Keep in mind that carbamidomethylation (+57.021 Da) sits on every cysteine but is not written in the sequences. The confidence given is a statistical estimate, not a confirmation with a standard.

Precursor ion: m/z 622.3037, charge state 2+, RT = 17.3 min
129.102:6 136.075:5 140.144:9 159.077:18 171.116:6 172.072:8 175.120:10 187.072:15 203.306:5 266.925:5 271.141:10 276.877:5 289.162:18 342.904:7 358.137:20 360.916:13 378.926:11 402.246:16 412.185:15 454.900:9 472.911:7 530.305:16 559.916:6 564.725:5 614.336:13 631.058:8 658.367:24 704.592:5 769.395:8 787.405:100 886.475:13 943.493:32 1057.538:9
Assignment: DANGVEQQINR
Chance of being right: 99%
PTMs: none
Formula: C49H82N18O20
Order taken from the database: D1-A2
Annotated peaks: y1+ at 175.12, y2+ at 289.16, y3+ at 402.25, y4+ at 530.31, y5+ at 658.37, y6+ at 787.41, y7+ at 886.48, y8+ at 943.49, y9+ at 1057.54, b2+ at 187.07, b4+ at 358.14, y6-H2O+ at 769.40, a2+ at 159.08, internal NG at 172.07, internal NGV at 271.14

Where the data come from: Digestion was done with trypsin. Acquired on LTQ Orbitrap Elite with HCD.